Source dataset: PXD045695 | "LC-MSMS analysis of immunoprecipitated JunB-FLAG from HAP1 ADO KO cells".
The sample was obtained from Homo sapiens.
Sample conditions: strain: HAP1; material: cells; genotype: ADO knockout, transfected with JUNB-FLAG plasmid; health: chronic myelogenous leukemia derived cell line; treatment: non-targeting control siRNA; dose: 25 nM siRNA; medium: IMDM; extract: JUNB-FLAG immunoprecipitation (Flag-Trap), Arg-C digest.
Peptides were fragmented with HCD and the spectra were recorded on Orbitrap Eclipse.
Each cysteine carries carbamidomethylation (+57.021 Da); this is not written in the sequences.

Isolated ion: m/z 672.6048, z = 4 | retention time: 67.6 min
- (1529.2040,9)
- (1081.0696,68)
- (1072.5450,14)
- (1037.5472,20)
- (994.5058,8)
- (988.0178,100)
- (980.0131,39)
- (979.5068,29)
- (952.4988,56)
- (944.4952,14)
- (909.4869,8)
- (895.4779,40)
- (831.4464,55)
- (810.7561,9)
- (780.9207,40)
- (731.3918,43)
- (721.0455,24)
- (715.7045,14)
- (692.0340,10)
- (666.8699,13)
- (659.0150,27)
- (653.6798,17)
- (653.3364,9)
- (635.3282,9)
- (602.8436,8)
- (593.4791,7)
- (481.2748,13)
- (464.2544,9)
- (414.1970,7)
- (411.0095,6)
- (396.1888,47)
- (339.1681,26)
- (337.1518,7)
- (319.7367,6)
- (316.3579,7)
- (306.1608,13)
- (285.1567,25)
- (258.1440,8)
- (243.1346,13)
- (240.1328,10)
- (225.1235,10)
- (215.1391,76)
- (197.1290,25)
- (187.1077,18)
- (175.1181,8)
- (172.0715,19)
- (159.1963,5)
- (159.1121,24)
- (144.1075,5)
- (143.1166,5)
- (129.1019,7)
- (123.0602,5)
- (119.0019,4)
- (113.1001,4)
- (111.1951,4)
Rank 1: EINGISVANQTVEQLQKMLREMR [near certain]
Modified residues: none; Precursor mass error: +0.2 ppm; Bonds covered: 14 of 22; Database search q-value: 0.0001; Protein match: Peripheral plasma membrane protein CASK (CASK, O14936); Protein's organism: Homo sapiens; Order not fixed by the main ion series: E1-I2, N3-G4, L15-E21
Peak labels:
m/z 159.1121: internal-SV-CO
m/z 172.0715: internal-NG
m/z 175.1181: y1
m/z 187.1077: internal-SV
m/z 215.1391: a2
m/z 225.1235: b2-H2O
m/z 240.1328: internal-GIS-H2O
m/z 243.1346: b2
m/z 258.1440: internal-GIS
m/z 285.1567: internal-ING
m/z 306.1608: y2
m/z 339.1681: b3-H2O
m/z 396.1888: b4-H2O
m/z 414.1970: b4
m/z 602.8436: y9++
m/z 635.3282: y15+++
m/z 659.0150: y16+++
m/z 666.8699: y10++
m/z 692.0340: y17+++
m/z 721.0455: y18+++
m/z 731.3918: y11++
m/z 780.9207: y12++
m/z 831.4464: y13++
m/z 895.4779: y14++
m/z 952.4988: y15++
m/z 979.5068: y16-NH3++
m/z 980.0131: y16-NH3++ 13C
m/z 988.0178: y16++
m/z 1037.5472: y17++
m/z 1072.5450: y18-NH3++
m/z 1081.0696: y18++